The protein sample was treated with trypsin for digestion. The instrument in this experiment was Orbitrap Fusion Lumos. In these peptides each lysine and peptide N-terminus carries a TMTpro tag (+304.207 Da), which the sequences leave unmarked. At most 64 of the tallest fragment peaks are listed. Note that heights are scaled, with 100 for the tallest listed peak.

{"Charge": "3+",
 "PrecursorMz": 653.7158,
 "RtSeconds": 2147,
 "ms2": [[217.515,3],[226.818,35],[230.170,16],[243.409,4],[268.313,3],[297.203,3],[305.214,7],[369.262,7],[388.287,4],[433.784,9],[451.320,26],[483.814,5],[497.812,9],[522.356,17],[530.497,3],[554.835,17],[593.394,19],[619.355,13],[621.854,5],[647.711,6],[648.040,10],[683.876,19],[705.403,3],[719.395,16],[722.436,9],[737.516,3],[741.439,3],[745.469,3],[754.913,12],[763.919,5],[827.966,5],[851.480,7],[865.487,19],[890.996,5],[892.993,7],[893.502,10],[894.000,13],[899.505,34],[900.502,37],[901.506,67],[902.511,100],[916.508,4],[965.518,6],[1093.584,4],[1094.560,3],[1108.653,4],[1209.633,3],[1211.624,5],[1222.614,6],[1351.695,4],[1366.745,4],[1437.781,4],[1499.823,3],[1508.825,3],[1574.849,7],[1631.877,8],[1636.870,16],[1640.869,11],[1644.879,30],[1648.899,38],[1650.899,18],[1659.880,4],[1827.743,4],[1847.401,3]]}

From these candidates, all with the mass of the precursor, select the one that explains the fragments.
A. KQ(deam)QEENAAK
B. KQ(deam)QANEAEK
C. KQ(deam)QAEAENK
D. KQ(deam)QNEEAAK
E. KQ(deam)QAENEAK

D - KQ(deam)QNEEAAK.

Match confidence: high, 95%
Assignments:
* 297.203 = y3(2+)
* 305.214 = whole tag
* 369.262 = b1(2+)
* 433.784 = b2(2+)
* 451.320 = y1
* 497.812 = b3(2+)
* 522.356 = y2
* 554.835 = b4(2+)
* 593.394 = y3
* 619.355 = b5(2+)
* 647.711 = precursor-H2O(3+)
* 648.040 = precursor-NH3(3+)
* 683.876 = b6(2+)
* 705.403 = y4-NH3
* 719.395 = b7(2+)
* 722.436 = y4
* 737.516 = b1
* 754.913 = b8(2+)
* 851.480 = y5
* 965.518 = y6
* 1093.584 = y7
* 1108.653 = b4
* 1222.614 = y8
* 1366.745 = b6
* 1437.781 = b7
* 1508.825 = b8